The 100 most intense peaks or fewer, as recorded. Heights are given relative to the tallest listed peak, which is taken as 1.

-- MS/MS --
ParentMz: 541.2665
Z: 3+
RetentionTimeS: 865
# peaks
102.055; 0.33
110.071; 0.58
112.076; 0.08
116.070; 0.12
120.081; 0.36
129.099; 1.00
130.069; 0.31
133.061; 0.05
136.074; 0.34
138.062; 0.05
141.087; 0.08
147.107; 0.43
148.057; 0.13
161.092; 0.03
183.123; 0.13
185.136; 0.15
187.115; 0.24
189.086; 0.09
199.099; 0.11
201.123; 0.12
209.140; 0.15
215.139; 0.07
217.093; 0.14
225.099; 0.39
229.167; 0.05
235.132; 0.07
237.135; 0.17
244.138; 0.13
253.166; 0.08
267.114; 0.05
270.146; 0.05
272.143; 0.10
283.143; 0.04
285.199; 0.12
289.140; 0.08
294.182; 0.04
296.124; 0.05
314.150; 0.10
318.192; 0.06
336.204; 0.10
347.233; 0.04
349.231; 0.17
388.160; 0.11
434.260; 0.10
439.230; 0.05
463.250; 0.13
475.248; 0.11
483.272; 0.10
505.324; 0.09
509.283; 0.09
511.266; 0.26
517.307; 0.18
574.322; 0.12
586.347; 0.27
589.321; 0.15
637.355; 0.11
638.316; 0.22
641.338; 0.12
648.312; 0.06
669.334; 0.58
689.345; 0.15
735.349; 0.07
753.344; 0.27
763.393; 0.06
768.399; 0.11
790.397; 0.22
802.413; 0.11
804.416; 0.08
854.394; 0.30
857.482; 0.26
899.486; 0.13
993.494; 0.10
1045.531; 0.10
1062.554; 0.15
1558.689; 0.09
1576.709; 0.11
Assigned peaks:
669.334,b6
110.071,immonium H
120.081,immonium F
102.055,immonium E
854.394,y8
753.344,y7
638.316,y6
790.397,y8-CH4SO
237.135,b2
209.140,a2
689.345,y7-CH4SO
574.322,y6-CH4SO
641.338,a6
768.399,b7
483.272,b4
434.260,y4
336.204,b3
318.192,b3-H2O
347.233,y3
Candidate sequences:
1) HVVFGEVTDGM[Oxidation]STVK [99%]
Monoisotopic mass: 1620.7818 Da
Precursor mass error: -2.5 ppm
Intensity explained: 34%
Bonds covered: 9 of 14
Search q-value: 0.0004
Residues whose order the peaks leave open: H1-V2, G5-E6, G10-M11, T13-K15

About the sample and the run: Enzymatic digestion was performed using trypsin.